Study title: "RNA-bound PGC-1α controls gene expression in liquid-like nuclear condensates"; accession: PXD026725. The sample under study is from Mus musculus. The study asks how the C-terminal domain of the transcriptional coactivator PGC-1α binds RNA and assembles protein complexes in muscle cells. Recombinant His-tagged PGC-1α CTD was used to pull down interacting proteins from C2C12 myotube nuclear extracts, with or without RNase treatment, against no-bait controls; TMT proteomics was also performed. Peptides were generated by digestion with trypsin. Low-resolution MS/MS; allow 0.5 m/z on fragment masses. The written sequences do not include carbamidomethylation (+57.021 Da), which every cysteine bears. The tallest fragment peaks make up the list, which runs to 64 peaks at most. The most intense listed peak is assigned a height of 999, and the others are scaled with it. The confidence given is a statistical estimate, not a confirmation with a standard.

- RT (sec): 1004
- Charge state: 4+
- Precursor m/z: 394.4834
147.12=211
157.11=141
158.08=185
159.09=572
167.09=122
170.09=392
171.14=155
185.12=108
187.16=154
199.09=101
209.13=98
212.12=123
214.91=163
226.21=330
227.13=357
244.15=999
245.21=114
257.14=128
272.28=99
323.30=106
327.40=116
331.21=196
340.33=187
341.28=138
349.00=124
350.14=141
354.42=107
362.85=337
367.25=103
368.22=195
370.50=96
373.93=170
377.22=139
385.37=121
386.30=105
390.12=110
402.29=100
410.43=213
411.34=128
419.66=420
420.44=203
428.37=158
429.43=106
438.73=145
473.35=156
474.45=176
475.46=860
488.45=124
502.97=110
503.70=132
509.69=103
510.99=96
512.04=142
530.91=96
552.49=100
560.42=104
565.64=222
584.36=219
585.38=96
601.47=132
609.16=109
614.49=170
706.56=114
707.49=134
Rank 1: SRPQVRPKPTPSPK
Chance of being right: 0.99
PTMs: none
Chemical formula: C69H119N23O19
Calculated mass: 1573.9053 Da
Protein: SH3 and PX domain-containing protein 2B (Sh3pxd2b, A2AAY5)
Location: 635-648
Interpreted peaks: 147.12 y1 +K, 331.21 y3 +SP, 362.85 b6²⁺, 475.46 b8²⁺ +PK, 226.21 y2-H2O, 227.13 b2-NH3 or y2-NH3, 244.15 y2 or b2